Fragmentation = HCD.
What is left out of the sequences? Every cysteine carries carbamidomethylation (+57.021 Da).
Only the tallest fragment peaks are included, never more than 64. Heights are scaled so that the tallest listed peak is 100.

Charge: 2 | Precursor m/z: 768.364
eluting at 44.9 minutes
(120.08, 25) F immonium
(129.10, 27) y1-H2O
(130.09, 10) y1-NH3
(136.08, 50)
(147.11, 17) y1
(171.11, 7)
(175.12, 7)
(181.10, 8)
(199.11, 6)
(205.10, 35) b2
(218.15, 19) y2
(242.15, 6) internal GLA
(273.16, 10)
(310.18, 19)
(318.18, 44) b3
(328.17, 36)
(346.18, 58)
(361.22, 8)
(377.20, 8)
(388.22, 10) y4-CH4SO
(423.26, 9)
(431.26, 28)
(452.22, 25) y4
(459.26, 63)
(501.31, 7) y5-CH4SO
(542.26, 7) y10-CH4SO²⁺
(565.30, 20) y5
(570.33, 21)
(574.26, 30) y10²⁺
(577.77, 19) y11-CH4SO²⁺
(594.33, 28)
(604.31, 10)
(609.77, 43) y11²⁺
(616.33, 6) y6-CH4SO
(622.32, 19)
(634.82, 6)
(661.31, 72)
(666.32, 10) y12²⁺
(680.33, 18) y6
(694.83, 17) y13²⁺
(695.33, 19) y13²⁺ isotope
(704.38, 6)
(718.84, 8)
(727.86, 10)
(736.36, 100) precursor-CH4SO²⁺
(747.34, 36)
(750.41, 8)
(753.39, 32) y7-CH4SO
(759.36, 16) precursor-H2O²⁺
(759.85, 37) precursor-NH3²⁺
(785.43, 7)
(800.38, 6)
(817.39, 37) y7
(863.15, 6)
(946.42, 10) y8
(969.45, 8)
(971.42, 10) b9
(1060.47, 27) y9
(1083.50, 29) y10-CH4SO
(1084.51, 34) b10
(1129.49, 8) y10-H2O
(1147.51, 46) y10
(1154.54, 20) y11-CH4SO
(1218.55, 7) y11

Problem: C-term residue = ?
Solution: Lysine, symbol K.

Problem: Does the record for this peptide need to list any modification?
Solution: Yes, the peptide carries oxidation on M12.

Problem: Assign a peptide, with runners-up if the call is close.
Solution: FGLASNEHDLSM[+15.9949]AK
Match confidence: secure, 99%
Alternative assignments: nothing close

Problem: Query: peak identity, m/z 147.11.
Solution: Ion: y1. m/z: 147.11. Corresponds to the last residue (K), charge 1+.

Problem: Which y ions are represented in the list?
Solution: y1, y2, y4, y5, y6, y7, y8, y9, y10, y11, y12 and y13.

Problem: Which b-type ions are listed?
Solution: b2, b3, b9 and b10.

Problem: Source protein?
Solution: DCC-interacting protein 13-beta (APPL2, Q8NEU8), residues 133 to 146.